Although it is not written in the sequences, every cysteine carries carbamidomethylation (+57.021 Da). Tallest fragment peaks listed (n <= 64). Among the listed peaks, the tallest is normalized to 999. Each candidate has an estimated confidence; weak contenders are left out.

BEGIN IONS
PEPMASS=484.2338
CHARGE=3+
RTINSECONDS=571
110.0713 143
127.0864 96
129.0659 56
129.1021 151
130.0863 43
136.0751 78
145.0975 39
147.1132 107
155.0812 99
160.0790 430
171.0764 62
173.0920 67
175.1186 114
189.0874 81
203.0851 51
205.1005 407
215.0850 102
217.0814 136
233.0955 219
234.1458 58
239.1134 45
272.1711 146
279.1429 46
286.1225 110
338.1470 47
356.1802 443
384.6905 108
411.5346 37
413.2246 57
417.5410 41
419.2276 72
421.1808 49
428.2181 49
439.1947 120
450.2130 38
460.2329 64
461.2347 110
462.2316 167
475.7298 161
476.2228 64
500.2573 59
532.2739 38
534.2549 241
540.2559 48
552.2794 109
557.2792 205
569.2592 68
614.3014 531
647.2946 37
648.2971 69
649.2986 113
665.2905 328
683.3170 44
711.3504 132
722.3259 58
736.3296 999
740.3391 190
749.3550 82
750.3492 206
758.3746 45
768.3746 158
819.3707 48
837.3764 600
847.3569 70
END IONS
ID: AEHTLMGPGGSTHR
Probability correct: 99%
PTMs: none; Molecular formula: C59H95N21O20S; Monoisotopic mass: 1449.6783 Da; Share of listed intensity explained: 37%; Backbone bonds with an ion: 11 of 13; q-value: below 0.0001; Protein match: ARF GTPase-activating protein GIT1 (Git1, Q68FF6); Organism: Mus musculus; Observed mass: 1449.680 Da
Identified fragments: {"110.0713": "immonium H", "127.0864": "int GP-CO", "155.0812": "int GP", "171.0764": "int ST-H2O", "173.0920": "a2", "175.1186": "y1", "189.0874": "int ST", "239.1134": "int HT", "279.1429": "y5(2+)", "286.1225": "int MGP", "338.1470": "b3", "356.1802": "y7(2+)", "384.6905": "y8(2+)", "413.2246": "y3", "417.5410": "y12(3+)", "421.1808": "b4-H2O", "439.1947": "b4", "450.2130": "y9(2+)", "476.2228": "b10(2+)", "500.2573": "y4", "540.2559": "y5-NH3", "552.2794": "b5", "557.2792": "y5", "614.3014": "y6", "683.3170": "b6", "711.3504": "y7", "722.3259": "b7-H2O", "740.3391": "b7", "768.3746": "y8"}
Likely co-fragmented peptide: MTAMDNASK/2 at m/z 484.71, with y1 147.1132, b2 233.0955, y2 234.1458, y4 419.2276, y5 534.2549, y6 665.2905, y7 736.3296, y8 837.3764

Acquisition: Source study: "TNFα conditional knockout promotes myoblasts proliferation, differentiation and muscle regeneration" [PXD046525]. Biological source: Mus musculus. The sample: material: primary myoblasts; genotype: floxed control (Tnf flox); time: 2 days differentiation; extract: cytoplasmic protein fraction. Proteolytic enzyme: trypsin. The mass spectrometer used was Orbitrap Exploris 480, with HCD as the fragmentation method.